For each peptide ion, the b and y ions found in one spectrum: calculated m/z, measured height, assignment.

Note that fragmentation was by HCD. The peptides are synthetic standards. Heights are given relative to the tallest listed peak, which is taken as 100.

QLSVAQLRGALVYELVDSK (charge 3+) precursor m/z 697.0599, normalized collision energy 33
924.515,100.0 y17²⁺
831.465,70.8 y15²⁺
234.145,59.8 y2
349.172,32.9 y3
853.430,32.9 y7
561.324,20.7 y5
795.946,19.5 y14²⁺
448.240,17.1 y4
880.999,17.1 y16²⁺
690.367,15.9 y6
242.150,14.6 b2
731.917,12.2 y13²⁺
952.499,12.2 y8
147.113,11.0 y1
981.057,8.5 y18²⁺
896.531,6.1 b8
675.375,4.9 y12²⁺
329.182,3.7 b3
1065.583,3.7 y9
569.341,2.4 b11²⁺
1193.641,2.4 y11

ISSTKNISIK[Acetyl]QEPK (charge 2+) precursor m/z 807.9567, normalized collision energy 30
1098.615,100.0 y9
244.166,96.0 y2
871.488,92.0 y7
984.572,56.0 y8
751.415,45.0 y13²⁺
707.899,39.0 y12²⁺
631.341,37.0 b6
671.372,34.0 y5
744.425,33.0 b7
1371.748,32.0 b12
613.859,27.0 y10²⁺
1226.710,24.0 y10
784.456,19.0 y6
501.267,18.0 y4
664.383,18.0 y11²⁺
517.298,13.0 b5
944.541,13.0 b9
201.123,8.0 b2
373.208,7.0 y3
389.203,7.0 b4
831.457,6.0 b8
1114.647,6.0 b10
1242.705,6.0 b11
1327.758,5.0 y11
147.113,4.0 y1

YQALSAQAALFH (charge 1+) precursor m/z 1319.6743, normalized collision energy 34
363.166,100.0 b3
156.077,90.0 y1
292.129,78.0 b2
303.145,76.0 y2
487.266,31.0 y4
558.303,27.0 y5
416.229,25.0 y3
476.250,23.0 b4
833.415,22.0 b8
634.320,15.0 b6
904.452,15.0 b9
844.431,12.0 y8
563.282,11.0 b5
762.378,11.0 b7
757.399,10.0 y7
686.362,8.0 y6
1028.552,7.0 y10
957.515,6.0 y9
1017.536,3.0 b10
1164.605,2.0 b11